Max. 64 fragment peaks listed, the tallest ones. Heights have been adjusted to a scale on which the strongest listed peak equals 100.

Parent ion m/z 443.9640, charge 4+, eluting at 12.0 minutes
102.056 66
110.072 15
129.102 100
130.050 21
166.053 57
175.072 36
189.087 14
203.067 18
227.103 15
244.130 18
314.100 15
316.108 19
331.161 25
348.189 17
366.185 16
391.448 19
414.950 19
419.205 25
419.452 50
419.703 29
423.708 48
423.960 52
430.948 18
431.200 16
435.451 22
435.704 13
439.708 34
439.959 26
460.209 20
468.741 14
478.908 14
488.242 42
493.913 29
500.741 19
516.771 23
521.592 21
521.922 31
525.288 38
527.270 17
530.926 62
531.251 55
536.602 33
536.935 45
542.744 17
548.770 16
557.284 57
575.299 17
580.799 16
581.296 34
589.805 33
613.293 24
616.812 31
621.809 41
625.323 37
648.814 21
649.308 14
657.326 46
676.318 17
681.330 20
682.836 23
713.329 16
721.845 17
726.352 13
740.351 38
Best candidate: KDSEAELQRRHEQM[Oxidation] (confidence 0.99)
Molecular formula: C70H117N25O27S | Theoretical neutral mass: 1771.8271 Da | Share of listed intensity explained: 42% | Bond coverage: 8 of 13 | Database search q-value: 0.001 | Organism: Homo sapiens | Precursor neutral mass: 1771.827 Da | Order taken from the database: K1-D2, Q8-E12
Fragment ions: 166.053 is y1 +M[Oxidation]; 500.741 is y7++; 557.284 is y8++ +L; 621.809 is y9++ +E; 657.326 is y10++ +A; 721.845 is y11++ +E; 244.130 is b2 +KD; 331.161 is b3 +S; 460.209 is b4 +E; 493.913 is b12+++; 536.602 is b13+++ +Q; 468.741 is y7-CH4SO++; 525.288 is y8-CH4SO++; 548.770 is y8-NH3++; 589.805 is y9-CH4SO++; 613.293 is y9-NH3++; 625.323 is y10-CH4SO++; 648.814 is y10-NH3++; 713.329 is y11-NH3++; 227.103 is b2-NH3; 439.708 is p-NH3++++; 102.056 is immonium E; 110.072 is immonium H; 439.959 is p-NH3++++ isotope; 536.935 is b13+++ isotope

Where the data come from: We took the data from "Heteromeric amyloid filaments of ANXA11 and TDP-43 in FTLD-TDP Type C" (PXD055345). The material is from Homo sapiens. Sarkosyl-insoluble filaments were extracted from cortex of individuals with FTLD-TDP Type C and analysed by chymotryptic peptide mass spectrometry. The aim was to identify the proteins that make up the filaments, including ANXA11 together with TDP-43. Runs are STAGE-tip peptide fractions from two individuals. Sample details: material: prefrontal cortex, sarkosyl-insoluble filament extract; clinical group: FTLD-TDP type C; extract: sarkosyl-insoluble, chymotrypsin digest; fraction: 1. Enzyme used for proteolysis: chymotrypsin. Instrument: Q Exactive Plus; fragmentation: HCD.